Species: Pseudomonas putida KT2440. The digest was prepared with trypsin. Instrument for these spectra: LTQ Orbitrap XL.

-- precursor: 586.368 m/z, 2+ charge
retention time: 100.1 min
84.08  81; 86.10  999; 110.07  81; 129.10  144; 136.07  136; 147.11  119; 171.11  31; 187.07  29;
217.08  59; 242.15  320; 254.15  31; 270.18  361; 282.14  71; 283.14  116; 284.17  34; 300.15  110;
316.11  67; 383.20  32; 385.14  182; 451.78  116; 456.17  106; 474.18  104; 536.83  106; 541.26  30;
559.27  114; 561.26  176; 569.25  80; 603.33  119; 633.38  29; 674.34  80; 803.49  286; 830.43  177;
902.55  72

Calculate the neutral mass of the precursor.
The calculation (m/z − 1.00728) × 2 returns 1170.721 Da.

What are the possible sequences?
VGLVGLHIVHK
ID confidence: very strong

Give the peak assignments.
147.11 is y1+; 284.17 is y2+; 633.38 is y5+; 803.49 is y7+; 902.55 is y8+; 451.78 is y8++; 536.83 is y10++; 270.18 is b3+; 129.10 is a2+; 171.11 is internal GL; 84.08 is immonium K-NH3; 86.10 is immonium L/I; 110.07 is immonium H

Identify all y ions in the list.
y1, y2, y5, y7, y8 and y10.

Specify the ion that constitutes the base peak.
m/z 86.10 represents immonium L/I, namely the immonium ion of leucine or isoleucine.

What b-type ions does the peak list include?
b3.